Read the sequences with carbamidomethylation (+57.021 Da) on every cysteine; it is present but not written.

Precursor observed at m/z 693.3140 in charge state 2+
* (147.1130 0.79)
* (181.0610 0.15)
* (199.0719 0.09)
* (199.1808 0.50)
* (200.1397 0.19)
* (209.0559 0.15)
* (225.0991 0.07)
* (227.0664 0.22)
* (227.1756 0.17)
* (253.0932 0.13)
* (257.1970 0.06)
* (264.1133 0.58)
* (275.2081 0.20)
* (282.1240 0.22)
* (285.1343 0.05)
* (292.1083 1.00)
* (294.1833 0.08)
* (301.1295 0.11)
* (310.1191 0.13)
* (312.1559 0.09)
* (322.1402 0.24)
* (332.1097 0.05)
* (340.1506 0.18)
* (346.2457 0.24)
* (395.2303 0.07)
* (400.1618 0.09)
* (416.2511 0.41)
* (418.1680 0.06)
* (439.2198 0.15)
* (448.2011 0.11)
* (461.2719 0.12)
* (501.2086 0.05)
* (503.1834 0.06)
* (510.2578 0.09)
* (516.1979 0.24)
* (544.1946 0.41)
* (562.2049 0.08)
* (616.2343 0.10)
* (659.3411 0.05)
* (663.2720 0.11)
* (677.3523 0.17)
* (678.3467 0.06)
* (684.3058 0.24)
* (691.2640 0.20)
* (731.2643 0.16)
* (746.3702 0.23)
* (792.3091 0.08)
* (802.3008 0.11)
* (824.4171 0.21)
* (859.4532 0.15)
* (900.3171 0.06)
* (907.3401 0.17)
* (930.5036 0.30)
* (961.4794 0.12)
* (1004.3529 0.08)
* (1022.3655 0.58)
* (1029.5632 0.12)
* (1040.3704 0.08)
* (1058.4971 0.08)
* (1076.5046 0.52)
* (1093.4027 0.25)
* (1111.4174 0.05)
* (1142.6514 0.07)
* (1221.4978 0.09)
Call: none found

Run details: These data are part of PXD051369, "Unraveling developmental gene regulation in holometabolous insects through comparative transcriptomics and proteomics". Sample from Bombyx mori. Recorded for this sample: material: whole animal; time: egg, freshly laid (white); stage: egg. Digestion was done with trypsin. Peptides were fragmented with HCD and the spectra were recorded on Orbitrap Exploris 480.